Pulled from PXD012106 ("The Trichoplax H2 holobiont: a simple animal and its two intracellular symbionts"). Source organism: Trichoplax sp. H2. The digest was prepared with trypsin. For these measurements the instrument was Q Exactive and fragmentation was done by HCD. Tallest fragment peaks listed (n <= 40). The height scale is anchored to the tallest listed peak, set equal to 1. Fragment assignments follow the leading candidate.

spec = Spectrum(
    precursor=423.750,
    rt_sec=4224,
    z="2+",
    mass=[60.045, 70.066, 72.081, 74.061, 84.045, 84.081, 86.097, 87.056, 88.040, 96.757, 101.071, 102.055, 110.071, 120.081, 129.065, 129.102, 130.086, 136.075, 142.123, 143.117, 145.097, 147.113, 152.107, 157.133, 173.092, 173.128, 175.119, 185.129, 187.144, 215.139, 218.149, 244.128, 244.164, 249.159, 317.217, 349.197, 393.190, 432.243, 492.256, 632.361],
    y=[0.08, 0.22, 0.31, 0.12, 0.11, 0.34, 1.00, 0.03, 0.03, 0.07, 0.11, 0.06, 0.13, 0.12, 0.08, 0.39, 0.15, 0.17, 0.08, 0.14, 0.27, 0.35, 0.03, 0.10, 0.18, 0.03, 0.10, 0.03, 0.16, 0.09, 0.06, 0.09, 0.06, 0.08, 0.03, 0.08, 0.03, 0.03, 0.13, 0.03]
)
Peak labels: y1+ (147.113), y2+ (218.149), y3+ (317.217), y4+ (432.243), y6+ (632.361), b2+ (215.139), y1-H2O+ (129.102), y1-NH3+ (130.086), a2+ (187.144), imm(V) (72.081), imm(T) (74.061), imm(K-NH3) (84.081), imm(L/I) (86.097), imm(D) (88.040)
What it could be:
  LTTVDVAK, 0.99
Modified residues: none
Calculated mass: 845.4858 Da
Explained intensity: 54%
Cleavages seen: 5 of 7
Neutral mass: 845.485 Da